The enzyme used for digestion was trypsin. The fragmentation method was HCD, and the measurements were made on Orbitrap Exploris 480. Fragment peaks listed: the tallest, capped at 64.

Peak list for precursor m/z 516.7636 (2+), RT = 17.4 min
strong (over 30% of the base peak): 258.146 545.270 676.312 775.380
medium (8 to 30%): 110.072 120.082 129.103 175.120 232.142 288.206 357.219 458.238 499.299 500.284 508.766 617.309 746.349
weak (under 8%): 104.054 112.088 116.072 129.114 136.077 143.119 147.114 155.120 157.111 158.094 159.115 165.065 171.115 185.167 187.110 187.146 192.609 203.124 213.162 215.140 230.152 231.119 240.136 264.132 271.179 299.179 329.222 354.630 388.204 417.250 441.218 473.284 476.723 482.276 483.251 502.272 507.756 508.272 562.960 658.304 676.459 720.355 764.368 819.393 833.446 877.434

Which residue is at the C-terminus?
Residue: arginine (R).

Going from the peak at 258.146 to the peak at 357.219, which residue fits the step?
The residue matching the gap of 99.073 is valine (V), residue mass 99.068.

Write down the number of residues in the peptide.
10 amino acid residues.

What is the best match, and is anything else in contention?
SGIVMSPEGR
Conf.: high

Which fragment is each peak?
104.054 immonium M | 112.088 immonium R-NH3 | 129.114 immonium R | 143.119 int GI-CO | 158.094 y1-NH3 | 171.115 int GI | 175.120 y1 | 185.167 int IV-CO | 203.124 int VM-CO | 213.162 int IV | 230.152 a3 | 231.119 int VM | 232.142 y2 | 240.136 b3-H2O | 258.146 b3 | 264.132 y5-H2O^2+ | 329.222 a4 | 357.219 b4 | 458.238 y4 | 507.756 precursor-H2O^2+ | 545.270 y5 | 658.304 y6-H2O | 676.312 y6 | 775.380 y7

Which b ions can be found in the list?
b3 and b4.

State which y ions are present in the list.
y1, y2, y4, y5, y6 and y7.

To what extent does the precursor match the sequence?
The computed m/z is 516.7608; the error is therefore +5.5 ppm.